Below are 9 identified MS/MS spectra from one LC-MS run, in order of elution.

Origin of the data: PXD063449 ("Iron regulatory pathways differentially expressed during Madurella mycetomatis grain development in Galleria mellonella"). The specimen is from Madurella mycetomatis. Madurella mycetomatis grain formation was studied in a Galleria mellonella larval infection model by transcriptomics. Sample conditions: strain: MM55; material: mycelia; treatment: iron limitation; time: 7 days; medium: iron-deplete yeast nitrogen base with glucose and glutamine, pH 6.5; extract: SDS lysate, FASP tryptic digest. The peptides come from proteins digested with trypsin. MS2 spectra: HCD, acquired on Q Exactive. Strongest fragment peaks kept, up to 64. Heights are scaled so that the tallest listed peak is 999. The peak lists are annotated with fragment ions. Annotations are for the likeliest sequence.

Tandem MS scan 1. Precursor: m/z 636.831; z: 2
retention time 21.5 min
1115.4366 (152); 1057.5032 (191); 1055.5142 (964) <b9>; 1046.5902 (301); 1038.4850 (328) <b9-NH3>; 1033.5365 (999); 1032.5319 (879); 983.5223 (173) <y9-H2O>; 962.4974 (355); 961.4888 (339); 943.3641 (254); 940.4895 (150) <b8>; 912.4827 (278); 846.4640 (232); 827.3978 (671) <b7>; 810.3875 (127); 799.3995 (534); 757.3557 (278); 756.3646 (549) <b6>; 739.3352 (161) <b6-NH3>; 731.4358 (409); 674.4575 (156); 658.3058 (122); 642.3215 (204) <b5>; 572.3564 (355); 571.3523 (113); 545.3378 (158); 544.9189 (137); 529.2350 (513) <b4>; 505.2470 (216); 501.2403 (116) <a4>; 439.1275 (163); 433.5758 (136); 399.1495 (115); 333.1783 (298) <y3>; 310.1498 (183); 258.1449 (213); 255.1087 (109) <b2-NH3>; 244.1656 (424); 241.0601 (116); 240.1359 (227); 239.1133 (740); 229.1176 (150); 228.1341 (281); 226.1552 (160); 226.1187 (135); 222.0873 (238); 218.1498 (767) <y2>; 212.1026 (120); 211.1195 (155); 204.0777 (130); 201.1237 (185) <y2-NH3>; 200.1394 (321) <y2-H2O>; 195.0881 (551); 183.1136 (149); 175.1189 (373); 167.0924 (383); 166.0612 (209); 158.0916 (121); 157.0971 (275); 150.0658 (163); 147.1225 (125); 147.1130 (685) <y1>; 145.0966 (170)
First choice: RDQELNALDAK
P(correct): 0.99
Alternative assignments: none found
Chemical formula: C52H89N17O20; Bonds covered: 7 of 10; From protein: Coiled-coil domain-containing protein 47 (MMYC01_203123, A0A175W7P7); Location: 412-422; Species: Madurella mycetomatis

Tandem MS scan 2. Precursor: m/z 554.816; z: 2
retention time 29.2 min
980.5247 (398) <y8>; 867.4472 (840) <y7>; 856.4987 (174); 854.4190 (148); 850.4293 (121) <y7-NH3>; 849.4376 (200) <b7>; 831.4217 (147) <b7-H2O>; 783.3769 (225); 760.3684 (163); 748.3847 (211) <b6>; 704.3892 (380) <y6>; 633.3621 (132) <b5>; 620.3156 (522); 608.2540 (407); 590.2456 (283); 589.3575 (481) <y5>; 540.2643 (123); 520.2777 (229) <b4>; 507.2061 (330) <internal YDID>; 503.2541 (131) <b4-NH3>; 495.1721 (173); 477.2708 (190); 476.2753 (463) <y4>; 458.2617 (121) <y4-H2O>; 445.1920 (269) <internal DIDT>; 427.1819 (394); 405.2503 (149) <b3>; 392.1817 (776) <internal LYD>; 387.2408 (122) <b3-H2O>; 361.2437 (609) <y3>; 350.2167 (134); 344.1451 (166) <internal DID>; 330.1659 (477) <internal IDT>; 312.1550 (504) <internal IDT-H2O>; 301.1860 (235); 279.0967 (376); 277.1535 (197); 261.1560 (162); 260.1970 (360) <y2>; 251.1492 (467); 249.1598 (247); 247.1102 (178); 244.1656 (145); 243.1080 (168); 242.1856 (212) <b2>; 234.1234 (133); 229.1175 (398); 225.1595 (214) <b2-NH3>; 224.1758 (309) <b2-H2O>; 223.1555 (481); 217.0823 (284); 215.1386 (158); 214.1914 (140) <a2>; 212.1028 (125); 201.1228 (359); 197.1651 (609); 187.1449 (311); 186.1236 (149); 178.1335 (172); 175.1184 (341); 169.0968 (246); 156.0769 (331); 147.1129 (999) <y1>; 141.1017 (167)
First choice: KLYDIDTIK
P(correct): 0.99
Alternative assignments: none found
Chemical formula: C51H85N11O16; Bonds covered: 8 of 8; From protein: Large ribosomal subunit protein uL23 N-terminal domain-containing protein (MMYC01_203711, A0A175W867); Location: 114-122; Species: Madurella mycetomatis

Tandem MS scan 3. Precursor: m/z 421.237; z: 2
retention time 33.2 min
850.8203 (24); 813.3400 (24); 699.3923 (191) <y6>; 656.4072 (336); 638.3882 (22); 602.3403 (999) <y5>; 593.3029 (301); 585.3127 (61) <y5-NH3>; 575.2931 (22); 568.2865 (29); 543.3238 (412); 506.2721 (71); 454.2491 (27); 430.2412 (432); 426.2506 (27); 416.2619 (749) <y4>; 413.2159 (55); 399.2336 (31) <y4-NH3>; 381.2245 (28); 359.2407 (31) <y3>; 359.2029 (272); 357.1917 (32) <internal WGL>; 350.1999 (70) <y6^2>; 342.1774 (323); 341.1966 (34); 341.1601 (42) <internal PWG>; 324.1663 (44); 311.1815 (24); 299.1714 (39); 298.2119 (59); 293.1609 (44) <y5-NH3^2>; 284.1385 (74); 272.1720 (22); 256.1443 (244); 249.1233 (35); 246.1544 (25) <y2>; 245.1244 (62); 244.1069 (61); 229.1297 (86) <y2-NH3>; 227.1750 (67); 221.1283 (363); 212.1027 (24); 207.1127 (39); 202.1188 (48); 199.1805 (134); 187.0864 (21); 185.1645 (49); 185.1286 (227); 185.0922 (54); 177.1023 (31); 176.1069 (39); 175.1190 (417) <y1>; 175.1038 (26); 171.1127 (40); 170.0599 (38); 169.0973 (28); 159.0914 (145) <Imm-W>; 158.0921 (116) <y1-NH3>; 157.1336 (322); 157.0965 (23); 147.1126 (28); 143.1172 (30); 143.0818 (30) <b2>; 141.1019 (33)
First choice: AAPWGLAR
P(correct): 0.99
Alternative assignments: none found
Chemical formula: C39H60N12O9; Bonds covered: 6 of 7; From protein: Subtilisin-like proteinase Spm1 (MMYC01_210259, A0A175VPR3); Location: 152-159; Species: Madurella mycetomatis

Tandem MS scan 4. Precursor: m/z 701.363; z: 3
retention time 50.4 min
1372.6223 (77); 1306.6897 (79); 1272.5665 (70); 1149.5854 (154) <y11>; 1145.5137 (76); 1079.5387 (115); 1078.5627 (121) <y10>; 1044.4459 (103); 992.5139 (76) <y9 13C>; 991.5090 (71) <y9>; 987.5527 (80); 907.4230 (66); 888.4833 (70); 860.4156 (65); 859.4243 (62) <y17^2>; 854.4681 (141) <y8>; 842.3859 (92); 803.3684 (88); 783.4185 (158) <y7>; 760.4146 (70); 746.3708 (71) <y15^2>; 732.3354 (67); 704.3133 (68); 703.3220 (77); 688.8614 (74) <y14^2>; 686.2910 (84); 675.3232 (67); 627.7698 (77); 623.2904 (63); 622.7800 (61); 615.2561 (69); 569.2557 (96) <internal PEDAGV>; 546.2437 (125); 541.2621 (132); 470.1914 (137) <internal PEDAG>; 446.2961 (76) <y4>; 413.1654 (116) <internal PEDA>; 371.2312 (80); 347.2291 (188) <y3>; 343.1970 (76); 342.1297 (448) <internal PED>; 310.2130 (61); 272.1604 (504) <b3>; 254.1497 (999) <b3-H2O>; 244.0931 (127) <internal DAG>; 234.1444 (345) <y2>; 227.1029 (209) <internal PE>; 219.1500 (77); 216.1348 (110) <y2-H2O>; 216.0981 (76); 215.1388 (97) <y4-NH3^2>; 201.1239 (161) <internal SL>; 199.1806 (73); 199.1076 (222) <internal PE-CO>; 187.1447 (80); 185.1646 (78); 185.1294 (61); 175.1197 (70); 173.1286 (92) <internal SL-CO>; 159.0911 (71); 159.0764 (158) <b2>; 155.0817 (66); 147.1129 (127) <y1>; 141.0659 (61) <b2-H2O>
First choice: ASLLPEDAGVASHASSYVLSK
P(correct): 0.99
Alternative assignments: none found
Chemical formula: C92H148N24O32; Bonds covered: 14 of 20; From protein: MICOS complex subunit MIC60 (MMYC01_200350, A0A175WHY0); Location: 586-606; Species: Madurella mycetomatis

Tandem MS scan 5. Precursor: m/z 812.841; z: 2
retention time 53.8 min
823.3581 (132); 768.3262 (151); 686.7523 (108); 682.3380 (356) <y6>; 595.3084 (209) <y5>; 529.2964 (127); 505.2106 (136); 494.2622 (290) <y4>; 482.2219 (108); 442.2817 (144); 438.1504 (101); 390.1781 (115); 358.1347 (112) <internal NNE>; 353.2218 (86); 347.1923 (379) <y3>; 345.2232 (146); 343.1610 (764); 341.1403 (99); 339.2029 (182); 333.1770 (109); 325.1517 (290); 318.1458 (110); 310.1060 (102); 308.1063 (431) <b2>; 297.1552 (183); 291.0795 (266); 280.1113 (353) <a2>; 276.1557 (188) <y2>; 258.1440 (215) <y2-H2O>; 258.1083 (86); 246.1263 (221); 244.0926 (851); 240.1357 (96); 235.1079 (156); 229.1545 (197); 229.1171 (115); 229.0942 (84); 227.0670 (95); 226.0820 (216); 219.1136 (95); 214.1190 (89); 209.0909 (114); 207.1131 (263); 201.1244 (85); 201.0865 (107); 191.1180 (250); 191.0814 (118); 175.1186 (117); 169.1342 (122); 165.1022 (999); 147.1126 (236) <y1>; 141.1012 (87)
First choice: FC[+57.0215]FNNEMSTFAEK
P(correct): 0.99
Alternative assignments: none found
Chemical formula: C71H101N17O23S2; Bonds covered: 7 of 12; From protein: Protein ERP3 (MMYC01_210587, A0A175VNK4); Location: 95-107; Species: Madurella mycetomatis

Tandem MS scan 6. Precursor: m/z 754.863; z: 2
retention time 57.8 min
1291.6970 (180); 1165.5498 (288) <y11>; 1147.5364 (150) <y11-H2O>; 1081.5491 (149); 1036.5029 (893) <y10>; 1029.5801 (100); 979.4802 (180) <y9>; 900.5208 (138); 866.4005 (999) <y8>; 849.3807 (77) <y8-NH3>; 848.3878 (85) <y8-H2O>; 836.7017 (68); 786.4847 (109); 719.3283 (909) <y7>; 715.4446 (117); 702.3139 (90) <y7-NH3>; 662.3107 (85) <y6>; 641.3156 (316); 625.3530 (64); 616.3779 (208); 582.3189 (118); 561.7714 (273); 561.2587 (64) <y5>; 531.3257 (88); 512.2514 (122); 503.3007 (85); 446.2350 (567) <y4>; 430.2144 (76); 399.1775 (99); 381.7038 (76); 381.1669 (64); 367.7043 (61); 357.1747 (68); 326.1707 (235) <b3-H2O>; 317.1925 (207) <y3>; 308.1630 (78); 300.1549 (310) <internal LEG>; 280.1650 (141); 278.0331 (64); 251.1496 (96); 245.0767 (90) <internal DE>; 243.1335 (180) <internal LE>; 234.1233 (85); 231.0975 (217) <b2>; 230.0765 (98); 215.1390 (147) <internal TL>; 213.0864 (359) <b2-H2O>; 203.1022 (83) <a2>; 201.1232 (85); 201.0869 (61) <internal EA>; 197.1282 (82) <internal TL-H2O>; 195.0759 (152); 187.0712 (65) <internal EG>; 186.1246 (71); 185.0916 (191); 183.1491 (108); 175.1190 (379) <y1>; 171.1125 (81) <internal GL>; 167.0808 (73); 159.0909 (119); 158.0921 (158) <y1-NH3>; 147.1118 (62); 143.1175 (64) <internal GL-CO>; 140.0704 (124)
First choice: ETLEGLFGTDEAAR
P(correct): 0.99
Alternative assignments: none found
Chemical formula: C64H101N17O25; Bonds covered: 11 of 13; From protein: Glutathione S-transferase kappa (MMYC01_209844, A0A175VQP3); Location: 137-150; Species: Madurella mycetomatis

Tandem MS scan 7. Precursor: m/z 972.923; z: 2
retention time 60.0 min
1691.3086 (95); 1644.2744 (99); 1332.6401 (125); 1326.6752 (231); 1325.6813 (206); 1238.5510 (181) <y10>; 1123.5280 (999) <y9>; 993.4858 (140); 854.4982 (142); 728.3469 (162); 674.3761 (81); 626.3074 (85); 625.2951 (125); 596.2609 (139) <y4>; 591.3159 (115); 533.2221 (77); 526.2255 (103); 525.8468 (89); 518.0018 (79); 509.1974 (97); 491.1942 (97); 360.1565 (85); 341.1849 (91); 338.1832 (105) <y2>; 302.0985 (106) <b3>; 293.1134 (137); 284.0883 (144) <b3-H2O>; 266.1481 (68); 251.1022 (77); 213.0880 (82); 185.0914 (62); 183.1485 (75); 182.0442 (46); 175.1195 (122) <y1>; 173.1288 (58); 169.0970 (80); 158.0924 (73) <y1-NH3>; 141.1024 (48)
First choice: EGDYEIDPSTLEEEYR
P(correct): 0.90
Alternative assignments: none found
Chemical formula: C83H121N19O35; Bonds covered: 6 of 15; From protein: Protein scd2/ral3 (MMYC01_204935, A0A175W0S6); Location: 472-487; Species: Madurella mycetomatis

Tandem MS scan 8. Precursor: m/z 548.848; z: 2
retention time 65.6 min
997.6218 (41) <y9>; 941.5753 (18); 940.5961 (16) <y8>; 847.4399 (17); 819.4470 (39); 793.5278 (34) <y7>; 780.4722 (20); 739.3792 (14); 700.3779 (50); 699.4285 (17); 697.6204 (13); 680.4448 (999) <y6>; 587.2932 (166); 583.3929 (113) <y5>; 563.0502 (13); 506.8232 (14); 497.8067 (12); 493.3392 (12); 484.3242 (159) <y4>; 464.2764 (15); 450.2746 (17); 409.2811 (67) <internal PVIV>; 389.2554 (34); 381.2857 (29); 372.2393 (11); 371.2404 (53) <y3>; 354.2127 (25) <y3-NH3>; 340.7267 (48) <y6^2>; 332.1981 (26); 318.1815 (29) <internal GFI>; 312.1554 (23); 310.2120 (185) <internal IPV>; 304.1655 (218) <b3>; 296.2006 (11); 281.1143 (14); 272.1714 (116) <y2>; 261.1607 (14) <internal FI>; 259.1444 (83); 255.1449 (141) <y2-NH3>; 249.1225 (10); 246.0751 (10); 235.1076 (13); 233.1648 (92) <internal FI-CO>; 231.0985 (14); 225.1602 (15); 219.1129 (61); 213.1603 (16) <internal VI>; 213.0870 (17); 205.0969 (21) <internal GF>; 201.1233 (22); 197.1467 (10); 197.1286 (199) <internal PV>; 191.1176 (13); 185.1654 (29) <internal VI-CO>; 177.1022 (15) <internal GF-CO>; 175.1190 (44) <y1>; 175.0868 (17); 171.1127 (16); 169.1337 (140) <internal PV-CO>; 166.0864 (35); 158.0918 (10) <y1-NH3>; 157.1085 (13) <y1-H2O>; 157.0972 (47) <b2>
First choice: VGFIPVIVPR
P(correct): 0.99
Alternative assignments: none found
Chemical formula: C54H89N13O11; Bonds covered: 9 of 9; From protein: 3-hydroxybutyryl-CoA dehydrogenase (MMYC01_202713, A0A175WAR2); Location: 356-365; Species: Madurella mycetomatis

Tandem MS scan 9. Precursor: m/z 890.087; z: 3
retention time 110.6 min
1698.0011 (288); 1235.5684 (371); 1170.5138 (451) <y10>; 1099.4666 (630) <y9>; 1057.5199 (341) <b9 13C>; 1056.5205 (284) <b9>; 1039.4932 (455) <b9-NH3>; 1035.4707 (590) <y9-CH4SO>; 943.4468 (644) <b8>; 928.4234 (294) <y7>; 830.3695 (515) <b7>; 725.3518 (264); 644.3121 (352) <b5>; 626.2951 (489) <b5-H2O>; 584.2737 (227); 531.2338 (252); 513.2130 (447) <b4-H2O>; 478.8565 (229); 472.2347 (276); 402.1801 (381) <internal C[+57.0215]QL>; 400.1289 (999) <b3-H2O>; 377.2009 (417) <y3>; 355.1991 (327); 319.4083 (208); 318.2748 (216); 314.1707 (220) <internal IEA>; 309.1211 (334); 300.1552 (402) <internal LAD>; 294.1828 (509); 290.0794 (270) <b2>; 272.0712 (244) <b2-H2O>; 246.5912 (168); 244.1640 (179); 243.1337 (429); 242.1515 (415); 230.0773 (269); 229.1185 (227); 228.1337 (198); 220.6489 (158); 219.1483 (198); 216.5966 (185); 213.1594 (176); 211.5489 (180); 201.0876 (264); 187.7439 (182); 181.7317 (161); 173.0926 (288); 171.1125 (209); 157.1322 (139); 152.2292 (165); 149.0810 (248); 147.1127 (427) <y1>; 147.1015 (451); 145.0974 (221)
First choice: EC[+57.0215]QLLADLIEAIEAGNQEM[+15.9949]FTEK
P(correct): 0.90
Alternative assignments: none found
Chemical formula: C113H182N28O42S2; Bonds covered: 10 of 22; From protein: Vesicular-fusion protein sec17 (MMYC01_201408, A0A175WC63); Location: 237-259; Species: Madurella mycetomatis